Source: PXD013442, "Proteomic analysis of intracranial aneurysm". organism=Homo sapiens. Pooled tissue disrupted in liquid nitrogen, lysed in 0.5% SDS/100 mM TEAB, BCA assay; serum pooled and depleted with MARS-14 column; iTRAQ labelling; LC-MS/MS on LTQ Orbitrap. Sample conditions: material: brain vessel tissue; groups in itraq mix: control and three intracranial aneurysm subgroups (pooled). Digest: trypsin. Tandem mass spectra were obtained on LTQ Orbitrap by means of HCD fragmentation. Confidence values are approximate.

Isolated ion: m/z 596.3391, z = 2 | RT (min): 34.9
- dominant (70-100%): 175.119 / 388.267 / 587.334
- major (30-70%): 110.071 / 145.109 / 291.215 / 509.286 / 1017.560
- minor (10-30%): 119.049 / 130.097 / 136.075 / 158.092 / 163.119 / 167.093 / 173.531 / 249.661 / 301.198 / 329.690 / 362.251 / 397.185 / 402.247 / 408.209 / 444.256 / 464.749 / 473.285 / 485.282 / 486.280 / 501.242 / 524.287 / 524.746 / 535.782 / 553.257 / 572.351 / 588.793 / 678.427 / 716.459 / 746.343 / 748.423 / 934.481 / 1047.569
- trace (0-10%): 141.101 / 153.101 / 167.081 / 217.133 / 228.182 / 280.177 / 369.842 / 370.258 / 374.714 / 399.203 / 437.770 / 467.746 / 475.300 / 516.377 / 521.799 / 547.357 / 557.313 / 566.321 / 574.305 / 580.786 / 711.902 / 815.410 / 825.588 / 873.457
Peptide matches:
1. (+144.10)-IGEK(+144.10)WDR | tentative
Observed mass: 1190.664 Da
Assigned peaks: 145.11 is tag ion, 158.09 is y1-NH3, 175.12 is y1, 374.71 is y4(2+), 444.26 is b3, 467.75 is y6(2+), 509.29 is b6(2+), 587.33 is precursor-H2O(2+), 716.46 is b4, 748.42 is y4, 934.48 is y6, 1017.56 is b6